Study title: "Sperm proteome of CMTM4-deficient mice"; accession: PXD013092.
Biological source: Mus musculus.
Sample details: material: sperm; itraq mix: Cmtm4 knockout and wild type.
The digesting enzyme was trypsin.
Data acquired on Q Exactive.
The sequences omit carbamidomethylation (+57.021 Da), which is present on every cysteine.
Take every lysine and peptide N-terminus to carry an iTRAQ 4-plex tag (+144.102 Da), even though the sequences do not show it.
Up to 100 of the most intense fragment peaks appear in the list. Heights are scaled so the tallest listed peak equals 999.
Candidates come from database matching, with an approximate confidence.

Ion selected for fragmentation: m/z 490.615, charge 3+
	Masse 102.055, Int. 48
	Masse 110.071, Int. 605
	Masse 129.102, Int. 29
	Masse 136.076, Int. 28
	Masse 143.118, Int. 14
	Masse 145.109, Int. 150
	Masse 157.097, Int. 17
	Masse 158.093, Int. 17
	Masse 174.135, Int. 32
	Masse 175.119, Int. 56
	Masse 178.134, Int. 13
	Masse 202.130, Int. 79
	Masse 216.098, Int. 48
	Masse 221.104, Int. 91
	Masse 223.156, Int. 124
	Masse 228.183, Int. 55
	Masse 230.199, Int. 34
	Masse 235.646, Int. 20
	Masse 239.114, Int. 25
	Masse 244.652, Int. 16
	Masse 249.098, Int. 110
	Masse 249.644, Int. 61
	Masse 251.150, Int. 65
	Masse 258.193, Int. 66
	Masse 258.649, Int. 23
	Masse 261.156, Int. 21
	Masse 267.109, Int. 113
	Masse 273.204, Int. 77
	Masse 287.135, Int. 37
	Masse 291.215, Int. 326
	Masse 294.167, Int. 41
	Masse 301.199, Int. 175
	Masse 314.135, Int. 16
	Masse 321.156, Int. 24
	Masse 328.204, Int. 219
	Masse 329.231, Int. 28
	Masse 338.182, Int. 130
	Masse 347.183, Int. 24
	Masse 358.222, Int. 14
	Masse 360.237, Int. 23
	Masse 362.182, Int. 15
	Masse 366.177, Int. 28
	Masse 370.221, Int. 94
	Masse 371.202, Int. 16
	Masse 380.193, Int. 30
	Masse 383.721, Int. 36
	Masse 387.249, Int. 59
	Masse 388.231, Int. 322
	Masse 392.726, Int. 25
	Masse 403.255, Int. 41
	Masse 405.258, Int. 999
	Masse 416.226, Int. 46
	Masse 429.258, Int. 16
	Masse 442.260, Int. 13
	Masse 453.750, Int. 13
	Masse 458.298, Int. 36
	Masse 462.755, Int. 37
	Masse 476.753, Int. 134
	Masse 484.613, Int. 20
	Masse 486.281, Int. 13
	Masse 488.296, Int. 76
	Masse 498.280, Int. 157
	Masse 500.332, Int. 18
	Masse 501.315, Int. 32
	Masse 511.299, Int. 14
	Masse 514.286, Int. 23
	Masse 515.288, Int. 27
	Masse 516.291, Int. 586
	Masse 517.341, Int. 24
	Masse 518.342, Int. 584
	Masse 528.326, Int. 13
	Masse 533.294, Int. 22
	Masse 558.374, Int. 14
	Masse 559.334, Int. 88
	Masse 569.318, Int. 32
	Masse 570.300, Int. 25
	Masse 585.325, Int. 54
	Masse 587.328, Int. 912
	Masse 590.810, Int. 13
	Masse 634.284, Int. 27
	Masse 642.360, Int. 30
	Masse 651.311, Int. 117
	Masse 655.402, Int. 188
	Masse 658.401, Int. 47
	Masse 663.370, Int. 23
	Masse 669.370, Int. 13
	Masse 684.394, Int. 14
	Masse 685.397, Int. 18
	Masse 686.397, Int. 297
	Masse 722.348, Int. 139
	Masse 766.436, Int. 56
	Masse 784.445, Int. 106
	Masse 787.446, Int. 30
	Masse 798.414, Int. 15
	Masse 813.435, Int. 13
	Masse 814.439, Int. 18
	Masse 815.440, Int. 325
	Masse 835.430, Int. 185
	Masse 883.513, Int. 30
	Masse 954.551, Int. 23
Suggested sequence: GVSQAVEHINK
Estimated confidence: 99%
Other possibilities: none close
Mods: only the fixed ones
Theoretical neutral mass: 1468.8242 Da
Cleavages seen: 10 of 10
Observed mass: 1468.823 Da
Residues whose order the peaks leave open: none
Peak identities:
y1 291.215
y2 405.258
y3 518.342
y4 655.402
y4 2+ 328.204
y5 784.445
y5 2+ 392.726
y6 883.513
y6 2+ 442.260
y7 954.551
y9 2+ 585.325
b1 202.130
b2 301.199
b3 388.231
b4 516.291
b5 587.328
b6 686.397
b7 815.440
b8 2+ 476.753
b9 2+ 533.294
y2-H2O 387.249
y3-H2O 500.332
y3-NH3 501.315
y5-H2O 766.436
y5-H2O 2+ 383.721
b3-H2O 370.221
b4-H2O 498.280
b5-H2O 569.318
b5-NH3 570.300
b6-NH3 669.370
b7-NH3 798.414
a1 174.135
a2 273.204
a3 360.237
a4 488.296
a5 559.334
a6 658.401
a7 787.446
parent-H2O 3+ 484.613
int(SQ) 216.098
int(HI-CO) 223.156
int(EH-CO) 239.114
int(EH-H2O) 249.098
int(HI) 251.150
int(EH) 267.109
int(SQA) 287.135
int(EHI-H2O) 362.182
int(VEH) 366.177
int(EHI) 380.193
imm E 102.055
imm H 110.071
tag ion 145.109